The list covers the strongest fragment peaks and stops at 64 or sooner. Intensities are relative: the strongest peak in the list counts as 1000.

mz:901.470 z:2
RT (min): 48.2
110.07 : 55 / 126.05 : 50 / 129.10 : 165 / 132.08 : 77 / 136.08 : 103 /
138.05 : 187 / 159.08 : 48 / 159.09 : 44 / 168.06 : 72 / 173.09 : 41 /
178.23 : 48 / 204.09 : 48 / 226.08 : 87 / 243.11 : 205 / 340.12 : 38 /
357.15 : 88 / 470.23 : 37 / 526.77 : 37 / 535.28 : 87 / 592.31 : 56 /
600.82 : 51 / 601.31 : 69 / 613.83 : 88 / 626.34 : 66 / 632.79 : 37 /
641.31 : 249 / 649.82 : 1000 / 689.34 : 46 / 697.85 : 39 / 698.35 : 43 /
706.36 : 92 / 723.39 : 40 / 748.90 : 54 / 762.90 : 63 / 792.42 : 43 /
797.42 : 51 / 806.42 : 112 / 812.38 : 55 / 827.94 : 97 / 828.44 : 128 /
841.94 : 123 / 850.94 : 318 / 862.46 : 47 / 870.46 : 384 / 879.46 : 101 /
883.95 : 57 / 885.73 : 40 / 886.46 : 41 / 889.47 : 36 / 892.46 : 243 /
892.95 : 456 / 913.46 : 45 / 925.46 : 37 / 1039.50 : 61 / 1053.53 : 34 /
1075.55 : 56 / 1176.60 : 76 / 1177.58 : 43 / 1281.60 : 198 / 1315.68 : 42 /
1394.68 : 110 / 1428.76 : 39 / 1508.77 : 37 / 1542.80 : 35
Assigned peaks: 159.08 -> int(SA), 159.09 -> W immonium, 173.09 -> y2-18, 226.08 -> b2-17, 243.11 -> b2, 340.12 -> b3-17, 357.15 -> b3, 470.23 -> b4, 526.77 -> b8-17^2, 535.28 -> b8^2, 592.31 -> b9^2, 601.31 -> y6-18, 626.34 -> b5, 641.31 -> b10-17^2, 649.82 -> b10^2, 697.85 -> b11-17^2, 698.35 -> b11-17^2 M+1, 706.36 -> b11^2, 723.39 -> y12^2, 762.90 -> b12^2, 797.42 -> b13-18^2, 806.42 -> b13^2, 841.94 -> b14^2, 889.47 -> y8, 892.46 -> precursor-18^2, 892.95 -> precursor-17^2, 913.46 -> b7, 1075.55 -> y9, 1176.60 -> y10, 1281.60 -> b10-17, 1315.68 -> y11-17, 1394.68 -> b11-17, 1428.76 -> y12-17, 1542.80 -> y13-17
Proposed peptide: NQNIRTWRNDLISAT
Confidence in the match: 99%
Modified residues: none | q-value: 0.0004 | Taxon: Homo sapiens | Precursor neutral mass: 1800.925 Da | Order taken from the database: N1-Q2

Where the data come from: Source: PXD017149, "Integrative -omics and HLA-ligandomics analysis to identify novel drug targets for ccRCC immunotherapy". The sample is from Homo sapiens. Experimental condition: material: tumor tissue; clinical group: clear cell renal cell carcinoma; extract: HLA class II peptides (Tü39 and L243 immunoprecipitation). Digestion: none; peptides measured without protease treatment. The spectra come from LTQ Orbitrap, and fragmentation was by HCD.